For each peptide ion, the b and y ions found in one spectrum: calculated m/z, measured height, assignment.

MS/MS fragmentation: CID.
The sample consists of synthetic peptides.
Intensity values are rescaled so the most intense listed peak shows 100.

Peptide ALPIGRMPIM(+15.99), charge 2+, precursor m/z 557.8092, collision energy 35
376.190,1 y(3)
465.749,100 y(8)++
720.353,3 y(6)
739.428,1 b(7)
930.490,2 y(8)
949.565,2 b(9)

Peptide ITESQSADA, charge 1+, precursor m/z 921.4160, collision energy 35
431.214,2 b(4)
491.210,5 y(5)
559.272,19 b(5)
578.242,10 y(6)
646.304,13 b(6)
707.284,10 y(7)
717.341,46 b(7)
808.332,2 y(8)
832.368,100 b(8)

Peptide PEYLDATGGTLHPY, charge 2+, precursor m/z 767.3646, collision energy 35
227.103,15 b(2)
279.134,40 y(2)
372.687,2 y(7)++
390.166,45 b(3)
416.193,17 y(3)
458.730,1 y(9)++
503.250,22 b(4)
529.277,6 y(4)
572.785,17 y(11)++
618.277,60 b(5)
628.301,29 b(12)++
630.325,16 y(5)
654.317,7 y(12)++
676.828,7 b(13)++
687.346,28 y(6)
689.314,26 b(6)
718.838,7 y(13)++
744.367,83 y(7)
790.362,13 b(7)
845.415,74 y(8)
847.383,8 b(8)
904.405,7 b(9)
916.452,80 y(9)
1005.452,5 b(10)
1031.479,100 y(10)
1118.536,11 b(11)
1144.563,40 y(11)
1255.595,86 b(12)
1307.627,51 y(12)
1436.669,5 y(13)